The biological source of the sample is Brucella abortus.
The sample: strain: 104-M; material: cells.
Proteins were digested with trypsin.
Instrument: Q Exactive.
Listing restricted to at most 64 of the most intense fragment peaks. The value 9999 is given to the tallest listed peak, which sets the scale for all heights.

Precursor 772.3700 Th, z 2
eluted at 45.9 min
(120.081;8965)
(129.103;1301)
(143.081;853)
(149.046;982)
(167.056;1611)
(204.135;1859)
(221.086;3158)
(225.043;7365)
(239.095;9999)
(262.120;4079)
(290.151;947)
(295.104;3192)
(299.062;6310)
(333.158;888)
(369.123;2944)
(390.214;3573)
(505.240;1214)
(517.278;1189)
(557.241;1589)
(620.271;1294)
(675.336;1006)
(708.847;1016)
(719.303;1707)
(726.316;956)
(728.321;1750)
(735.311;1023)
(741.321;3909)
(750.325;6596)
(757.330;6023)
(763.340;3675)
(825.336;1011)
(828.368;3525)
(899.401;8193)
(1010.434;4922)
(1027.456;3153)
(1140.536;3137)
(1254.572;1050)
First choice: AAFNLQAAHDDWGK
Probability correct: 99%
Could also be: none
Modified residues: none; Error: +2.5 ppm; Source protein: Porin Omp2b (omp2b, Q44619); Protein's organism: Brucella abortus; Precursor neutral mass: 1542.725 Da
Fragment annotation:
(120.081;8965) immonium F
(129.103;1301) y1-18
(143.081;853) b2
(149.046;982) n/a
(167.056;1611) n/a
(204.135;1859) y2
(221.086;3158) n/a
(225.043;7365) n/a
(239.095;9999) n/a
(262.120;4079) internal-FN
(290.151;947) b3
(295.104;3192) n/a
(299.062;6310) n/a
(333.158;888) internal-AFN
(369.123;2944) n/a
(390.214;3573) y3
(505.240;1214) y4
(517.278;1189) b5
(557.241;1589) n/a
(620.271;1294) y5
(675.336;1006) n/a
(708.847;1016) n/a
(719.303;1707) n/a
(726.316;956) n/a
(728.321;1750) n/a
(735.311;1023) n/a
(741.321;3909) n/a
(750.325;6596) n/a
(757.330;6023) y6
(763.340;3675) n/a
(825.336;1011) n/a
(828.368;3525) y7
(899.401;8193) y8
(1010.434;4922) y9-17
(1027.456;3153) y9
(1140.536;3137) y10
(1254.572;1050) y11